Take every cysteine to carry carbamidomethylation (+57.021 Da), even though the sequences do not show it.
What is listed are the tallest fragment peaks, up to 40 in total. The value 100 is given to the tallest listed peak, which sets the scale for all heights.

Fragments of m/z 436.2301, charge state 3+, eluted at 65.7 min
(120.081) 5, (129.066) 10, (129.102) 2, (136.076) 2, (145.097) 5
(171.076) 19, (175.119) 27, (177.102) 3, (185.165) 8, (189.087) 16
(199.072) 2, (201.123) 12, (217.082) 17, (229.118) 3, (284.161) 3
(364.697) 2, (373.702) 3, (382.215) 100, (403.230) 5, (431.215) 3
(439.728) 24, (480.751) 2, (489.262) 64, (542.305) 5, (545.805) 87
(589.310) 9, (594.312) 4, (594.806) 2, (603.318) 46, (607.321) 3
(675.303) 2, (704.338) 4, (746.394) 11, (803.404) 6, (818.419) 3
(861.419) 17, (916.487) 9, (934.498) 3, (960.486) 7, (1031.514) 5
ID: TDIVDGFRLDR [99%]
Molecular formula: C56H91N17O19 | Calculated mass: 1305.6677 Da | Precursor error: +0.6 ppm | Bonds covered: 7 of 10 | From protein: Amine oxidase domain-containing protein (KIW84_015059, A0A9D5BPR0) | Stretches of unproven order: G6-R8, L9-D10
Annotation:
175.119,y1
403.230,y3
382.215,y6²⁺
439.728,y7²⁺
489.262,y8²⁺
545.805,y9²⁺
603.318,y10²⁺
217.082,b2
542.305,y4-NH3
746.394,y6-NH3
373.702,y6-NH3²⁺
861.419,y7-NH3
431.215,y7-NH3²⁺
960.486,y8-NH3
480.751,y8-NH3²⁺
594.312,y10-H2O²⁺
594.806,y10-NH3²⁺
199.072,b2-H2O
189.087,a2
201.123,internal DI-CO
229.118,internal DI
120.081,F immonium

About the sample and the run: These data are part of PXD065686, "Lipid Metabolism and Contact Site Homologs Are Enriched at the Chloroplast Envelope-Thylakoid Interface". Sample source (organism): Lathyrus oleraceus. Experimental condition: material: chloroplast membrane fraction; extract: sucrose gradient membrane fraction, in-gel tryptic digest. Cleaved with trypsin. These spectra were measured on Orbitrap Eclipse.